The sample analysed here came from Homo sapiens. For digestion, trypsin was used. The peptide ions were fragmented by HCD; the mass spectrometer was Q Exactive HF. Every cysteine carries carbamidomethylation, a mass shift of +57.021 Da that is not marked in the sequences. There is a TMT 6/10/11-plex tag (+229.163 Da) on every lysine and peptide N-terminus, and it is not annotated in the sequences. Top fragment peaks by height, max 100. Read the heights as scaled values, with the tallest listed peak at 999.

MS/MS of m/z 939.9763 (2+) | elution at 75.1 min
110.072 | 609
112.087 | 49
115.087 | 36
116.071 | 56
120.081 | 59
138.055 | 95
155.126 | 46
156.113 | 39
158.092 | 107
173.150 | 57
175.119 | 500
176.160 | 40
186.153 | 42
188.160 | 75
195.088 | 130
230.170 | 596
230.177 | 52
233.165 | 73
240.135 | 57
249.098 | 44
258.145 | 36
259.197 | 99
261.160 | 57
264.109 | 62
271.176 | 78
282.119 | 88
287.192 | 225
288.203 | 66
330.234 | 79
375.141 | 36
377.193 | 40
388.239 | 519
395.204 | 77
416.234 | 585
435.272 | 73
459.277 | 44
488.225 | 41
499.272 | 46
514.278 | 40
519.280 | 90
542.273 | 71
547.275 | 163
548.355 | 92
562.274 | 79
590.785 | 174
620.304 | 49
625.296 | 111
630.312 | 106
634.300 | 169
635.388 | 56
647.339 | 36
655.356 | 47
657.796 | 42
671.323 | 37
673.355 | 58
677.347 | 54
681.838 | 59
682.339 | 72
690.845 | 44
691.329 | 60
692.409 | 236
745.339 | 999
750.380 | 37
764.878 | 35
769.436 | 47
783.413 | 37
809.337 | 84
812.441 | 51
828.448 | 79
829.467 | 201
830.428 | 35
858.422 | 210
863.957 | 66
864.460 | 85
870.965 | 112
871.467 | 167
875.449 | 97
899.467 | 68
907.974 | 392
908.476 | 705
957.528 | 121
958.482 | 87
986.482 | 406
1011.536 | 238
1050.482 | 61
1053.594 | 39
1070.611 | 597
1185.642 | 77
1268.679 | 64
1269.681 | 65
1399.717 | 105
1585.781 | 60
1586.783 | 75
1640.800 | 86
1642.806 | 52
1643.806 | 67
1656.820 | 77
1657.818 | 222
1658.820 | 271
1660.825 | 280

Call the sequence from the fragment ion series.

From precursor m/z 939.9763 and charge 2+, the neutral mass comes to 1877.938 Da.

y series, read from the C-terminus, beginning at water plus a proton (19.018):
y1 175.119: +156.101 = R
y2 288.203: +113.084 = L/I
y3 435.272: +147.069 = F
y4 548.355: +113.083 = L/I
y5 635.388: +87.033 = S
y6 692.409: +57.021 = G
y7 829.467: +137.058 = H
y8 957.528: +128.061 = Q
y9 1070.611: +113.083 = L/I
y10 1185.642: +115.031 = D
From the last y ion to the intact peptide (MH+): 693.30 = a stretch of undetermined residues

Reading from the N-terminal end, the b series starts at a proton (1.007):
b1 287.192: +286.185 = G with the terminal +229.16
b2 416.234: +129.042 = E
b3 547.275: +131.041 = M
b5 809.337: +262.062 = a gap (could be D + M(+15.99), or M + M, in either order)
b7 1050.482: +241.145 = a gap (could be L/I + Q, in either order)

Given the precursor mass, the b ion at 547.275 and the y ion at 1185.642 break bonds that are 147.04 apart: M(+15.99)

The matched peptide is GEMM[Oxidation]DLQHGSLFLR, calculated mass 1877.933 Da. Caveat: nothing in these steps tells L from I.

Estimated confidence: 0.99
Fragment assignments: 110.072 -> imm(H), 112.087 -> imm(R-NH3), 120.081 -> imm(F), 158.092 -> y1-NH3, 175.119 -> y1, 230.170 -> intact tag, 240.135 -> int(GSL-H2O), 258.145 -> int(GSL), 259.197 -> a1, 264.109 -> int(HGS-H2O), 271.176 -> y2-NH3, 282.119 -> int(HGS), 287.192 -> b1, 288.203 -> y2, 388.239 -> a2, 395.204 -> int(HGSL), 416.234 -> b2, 435.272 -> y3, 519.280 -> a3, 547.275 -> b3, 548.355 -> y4, 630.312 -> b4-CH4SO, 635.388 -> y5, 692.409 -> y6, 745.339 -> b5-CH4SO, 809.337 -> b5, 812.441 -> y7-NH3, 829.467 -> y7, 858.422 -> b6-CH4SO, 907.974 -> precursor-CH4SO++, 908.476 -> precursor-CH4SO++ 13C, 957.528 -> y8, 986.482 -> b7-CH4SO, 1050.482 -> b7, 1053.594 -> y9-NH3, 1070.611 -> y9, 1185.642 -> y10, 1268.679 -> y11-CH4SO, 1269.681 -> y11-CH4SO 13C, 1399.717 -> y12-CH4SO